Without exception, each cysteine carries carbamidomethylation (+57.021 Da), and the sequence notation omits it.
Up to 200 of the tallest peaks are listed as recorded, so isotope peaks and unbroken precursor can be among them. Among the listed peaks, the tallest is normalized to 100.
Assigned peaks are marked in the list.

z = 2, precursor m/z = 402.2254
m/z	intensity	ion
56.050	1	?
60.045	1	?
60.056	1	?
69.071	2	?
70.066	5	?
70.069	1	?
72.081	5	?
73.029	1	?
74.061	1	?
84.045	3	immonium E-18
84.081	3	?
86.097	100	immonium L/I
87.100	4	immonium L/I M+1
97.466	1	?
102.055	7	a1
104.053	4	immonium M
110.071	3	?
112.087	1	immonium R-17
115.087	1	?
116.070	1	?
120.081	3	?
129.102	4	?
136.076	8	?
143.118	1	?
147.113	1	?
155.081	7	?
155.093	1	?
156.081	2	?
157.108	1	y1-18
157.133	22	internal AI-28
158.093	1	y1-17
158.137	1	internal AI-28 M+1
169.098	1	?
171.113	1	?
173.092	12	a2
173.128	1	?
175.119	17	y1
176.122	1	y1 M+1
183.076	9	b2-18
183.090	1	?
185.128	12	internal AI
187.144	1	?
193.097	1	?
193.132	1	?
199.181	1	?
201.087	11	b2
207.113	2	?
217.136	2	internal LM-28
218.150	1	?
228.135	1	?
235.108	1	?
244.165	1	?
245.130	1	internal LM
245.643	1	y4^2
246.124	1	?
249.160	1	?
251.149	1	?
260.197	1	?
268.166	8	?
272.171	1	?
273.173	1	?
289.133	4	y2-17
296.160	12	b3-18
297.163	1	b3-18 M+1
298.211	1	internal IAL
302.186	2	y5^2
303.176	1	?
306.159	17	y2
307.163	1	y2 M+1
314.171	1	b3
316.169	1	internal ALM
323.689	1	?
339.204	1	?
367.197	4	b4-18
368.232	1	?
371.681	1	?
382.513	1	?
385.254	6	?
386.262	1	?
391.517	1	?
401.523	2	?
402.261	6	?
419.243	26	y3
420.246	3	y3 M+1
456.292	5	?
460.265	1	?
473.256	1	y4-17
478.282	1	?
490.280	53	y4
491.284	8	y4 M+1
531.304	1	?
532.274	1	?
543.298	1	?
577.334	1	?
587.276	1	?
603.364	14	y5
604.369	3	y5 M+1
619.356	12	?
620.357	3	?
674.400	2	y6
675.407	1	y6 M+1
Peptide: EAIALMR
Probability correct: 0.95
Modifications: none
Theoretical neutral mass: 802.4371 Da
Intensity explained: 76%
Bonds covered: 6 of 6
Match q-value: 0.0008
Observed mass: 802.436 Da
Order not shown by the fragments: none

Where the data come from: The analysed material came from Methylocystis hydrogenophila. Experimental condition: strain: SC2; material: cells. Protein cleavage by trypsin. Spectra from Q Exactive.